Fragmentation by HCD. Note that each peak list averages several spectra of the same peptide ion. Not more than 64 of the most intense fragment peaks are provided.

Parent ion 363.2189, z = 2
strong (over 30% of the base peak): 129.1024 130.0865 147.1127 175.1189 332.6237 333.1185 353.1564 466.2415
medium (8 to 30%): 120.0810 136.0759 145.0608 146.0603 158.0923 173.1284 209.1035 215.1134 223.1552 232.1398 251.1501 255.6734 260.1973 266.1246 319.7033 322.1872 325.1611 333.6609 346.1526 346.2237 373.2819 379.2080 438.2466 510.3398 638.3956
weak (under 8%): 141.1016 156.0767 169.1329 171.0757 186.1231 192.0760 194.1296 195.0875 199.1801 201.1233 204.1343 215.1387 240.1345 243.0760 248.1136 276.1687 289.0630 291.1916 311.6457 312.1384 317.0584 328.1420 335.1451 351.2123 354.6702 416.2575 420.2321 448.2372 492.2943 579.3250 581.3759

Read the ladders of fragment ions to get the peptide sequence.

The 2+ precursor at m/z 363.2189 corresponds to a neutral mass of 724.423 Da.

Stepping through the y ions from the C-terminus, beginning from water plus a proton (19.018):
y1 147.1127: +128.0949 = K
y2 260.1973: +113.0846 = L/I
y3 373.2819: +113.0846 = L/I
y4 510.3398: +137.0579 = H
y5 581.3759: +71.0361 = A
y6 638.3956: +57.0197 = G
Step from the final y ion to the whole peptide (MH+): 87.03 = S

b ions read from the N-terminal end; the starting point is a proton (1.007):
b2 145.0608: +144.0535 = tentatively G + S, order unknown
b4 353.1564: +208.0956 = tentatively A + H, order unknown
b5 466.2415: +113.0851 = L/I
b6 579.3250: +113.0835 = L/I
Step from the final b ion to the whole peptide (MH+ - H2O): 128.09 = K

SGAHLIK matches; calculated mass 724.423 Da. Caveat: nothing in these steps tells L from I.

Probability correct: 99%
What each peak is:
| m/z | ion |
|---|---|
| 147.1127 | y1 |
| 260.1973 | y2 |
| 373.2819 | y3 |
| 510.3398 | y4 |
| 255.6734 | y4 2+ |
| 581.3759 | y5 |
| 291.1916 | y5 2+ |
| 638.3956 | y6 |
| 319.7033 | y6 2+ |
| 145.0608 | b2 |
| 353.1564 | b4 |
| 466.2415 | b5 |
| 579.3250 | b6 |
| 129.1024 | y1-H2O |
| 130.0865 | y1-NH3 |
| 335.1451 | b4-H2O |
| 325.1611 | a4 |
| 438.2466 | a5 |
| 266.1246 | internal GAH |
| 322.1872 | internal AHL |
| 379.2080 | internal GAHL |